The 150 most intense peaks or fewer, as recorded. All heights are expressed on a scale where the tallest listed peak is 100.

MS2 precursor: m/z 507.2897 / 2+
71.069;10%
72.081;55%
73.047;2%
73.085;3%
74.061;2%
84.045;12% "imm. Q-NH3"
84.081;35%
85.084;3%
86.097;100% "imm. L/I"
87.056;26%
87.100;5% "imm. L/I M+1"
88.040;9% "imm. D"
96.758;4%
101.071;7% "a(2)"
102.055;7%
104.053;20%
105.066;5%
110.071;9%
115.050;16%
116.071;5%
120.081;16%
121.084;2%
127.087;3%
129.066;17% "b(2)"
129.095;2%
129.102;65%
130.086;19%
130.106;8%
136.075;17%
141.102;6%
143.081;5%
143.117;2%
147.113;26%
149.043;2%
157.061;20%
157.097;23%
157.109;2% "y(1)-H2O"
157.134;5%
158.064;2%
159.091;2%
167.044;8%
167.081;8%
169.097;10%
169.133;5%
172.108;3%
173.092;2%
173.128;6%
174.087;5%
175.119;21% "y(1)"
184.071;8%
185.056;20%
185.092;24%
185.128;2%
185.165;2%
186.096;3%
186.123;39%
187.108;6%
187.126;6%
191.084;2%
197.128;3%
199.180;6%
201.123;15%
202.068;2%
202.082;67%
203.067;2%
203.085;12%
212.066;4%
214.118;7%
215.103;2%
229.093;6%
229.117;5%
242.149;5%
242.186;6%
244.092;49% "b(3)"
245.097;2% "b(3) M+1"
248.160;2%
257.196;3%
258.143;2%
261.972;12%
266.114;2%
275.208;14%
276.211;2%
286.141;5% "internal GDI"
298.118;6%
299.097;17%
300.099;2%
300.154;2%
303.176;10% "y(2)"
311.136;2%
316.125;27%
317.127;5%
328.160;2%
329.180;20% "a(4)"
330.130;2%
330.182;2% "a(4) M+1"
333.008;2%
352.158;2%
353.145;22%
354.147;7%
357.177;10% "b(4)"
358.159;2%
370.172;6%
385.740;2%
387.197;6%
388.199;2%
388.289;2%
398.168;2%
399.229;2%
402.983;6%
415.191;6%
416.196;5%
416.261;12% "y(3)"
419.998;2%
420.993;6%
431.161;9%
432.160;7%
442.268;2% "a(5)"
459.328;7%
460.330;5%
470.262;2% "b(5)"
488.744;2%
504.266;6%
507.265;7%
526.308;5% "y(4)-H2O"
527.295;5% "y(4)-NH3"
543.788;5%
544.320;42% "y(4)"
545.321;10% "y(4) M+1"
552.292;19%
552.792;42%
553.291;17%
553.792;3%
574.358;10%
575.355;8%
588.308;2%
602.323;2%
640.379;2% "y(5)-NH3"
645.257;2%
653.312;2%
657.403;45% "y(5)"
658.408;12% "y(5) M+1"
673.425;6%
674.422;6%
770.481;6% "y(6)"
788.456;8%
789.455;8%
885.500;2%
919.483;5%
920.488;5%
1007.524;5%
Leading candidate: AGDIIQLQR
ID confidence: high, 99%
PTMs: none
Calculated mass: 1012.5665 Da
Error: -1.7 ppm
Intensity explained: 27%
Bonds covered: 7 of 8
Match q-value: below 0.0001
Protein match: Glutamyl-tRNA synthetase (TRIADDRAFT_54976, B3RQG2)
Measured neutral mass: 1012.565 Da
Order not fixed by the main ion series: A1-G2
Another precursor seems to contribute: SNNVPSMDVDALKK (3+, m/z 506.59): y(1) 147.113, b(2) 202.082, y(2) 275.208, b(3) 316.125, y(3) 388.289, b(4) 415.191, y(4) 459.328, y(5) 574.358, y(6) 673.425, y(7) 788.456

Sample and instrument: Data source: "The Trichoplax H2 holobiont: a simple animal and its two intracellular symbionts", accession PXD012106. The sample comes from Trichoplax sp. H2. Experimental condition: material: whole animals. Peptides were generated by digestion with trypsin. Fragmentation by HCD; spectra measured on Q Exactive.